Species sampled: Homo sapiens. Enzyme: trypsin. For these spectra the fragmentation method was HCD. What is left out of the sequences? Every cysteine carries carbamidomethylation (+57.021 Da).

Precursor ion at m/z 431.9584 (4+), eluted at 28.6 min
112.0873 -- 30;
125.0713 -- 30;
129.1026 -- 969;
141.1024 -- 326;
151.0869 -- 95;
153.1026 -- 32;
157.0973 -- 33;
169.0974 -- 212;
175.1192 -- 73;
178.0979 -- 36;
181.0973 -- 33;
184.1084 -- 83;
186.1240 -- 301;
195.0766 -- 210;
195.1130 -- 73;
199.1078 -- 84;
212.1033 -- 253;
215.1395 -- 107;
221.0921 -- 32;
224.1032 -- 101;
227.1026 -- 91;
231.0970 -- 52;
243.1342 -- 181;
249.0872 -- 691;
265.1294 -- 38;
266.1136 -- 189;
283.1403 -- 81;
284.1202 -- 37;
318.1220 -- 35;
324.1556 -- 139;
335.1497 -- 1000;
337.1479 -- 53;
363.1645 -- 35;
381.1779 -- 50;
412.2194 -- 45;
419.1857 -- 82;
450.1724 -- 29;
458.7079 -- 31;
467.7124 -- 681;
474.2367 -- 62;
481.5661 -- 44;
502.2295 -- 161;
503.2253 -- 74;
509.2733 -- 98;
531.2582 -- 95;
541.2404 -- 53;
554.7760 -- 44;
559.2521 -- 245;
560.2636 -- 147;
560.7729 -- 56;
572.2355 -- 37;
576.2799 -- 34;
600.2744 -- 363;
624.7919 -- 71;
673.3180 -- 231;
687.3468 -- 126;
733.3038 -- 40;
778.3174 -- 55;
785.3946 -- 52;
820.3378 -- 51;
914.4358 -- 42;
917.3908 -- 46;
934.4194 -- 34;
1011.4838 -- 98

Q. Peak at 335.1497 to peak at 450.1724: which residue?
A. Between the peaks lies a gap of 115.0227, matching aspartate (D), for which the residue mass is 115.0269.

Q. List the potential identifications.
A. NPAPPEGKPSSGRDCR
ID confidence: 99%
Also possible: n/a

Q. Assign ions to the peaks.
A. 112.0873 (imm. R-NH3), 175.1192 (y1), 184.1084 (a2), 195.0766 (b2-NH3), 212.1033 (b2), 265.1294 (b3-H2O), 266.1136 (b3-NH3), 283.1403 (b3), 318.1220 (y2-NH3), 324.1556 (PPE internal), 335.1497 (y2), 363.1645 (b4-NH3), 381.1779 (PPEG internal), 412.2194 (PEGK internal), 419.1857 (y7(2+)), 450.1724 (y3), 458.7079 (y8-H2O(2+)), 467.7124 (y8(2+)), 481.5661 (y13(3+)), 509.2733 (PPEGK internal), 600.2744 (PSSGRD internal), 624.7919 (y11(2+)), 673.3180 (y12(2+)), 733.3038 (y6-NH3), 820.3378 (y7-NH3), 917.3908 (y8-NH3), 934.4194 (y8)

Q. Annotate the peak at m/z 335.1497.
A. The identity of the m/z 335.1497 peak is y2: the last 2 residues (CR), charge 1+.

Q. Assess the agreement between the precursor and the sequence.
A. Taking 431.9588 as the calculated m/z, the error equals -0.9 ppm.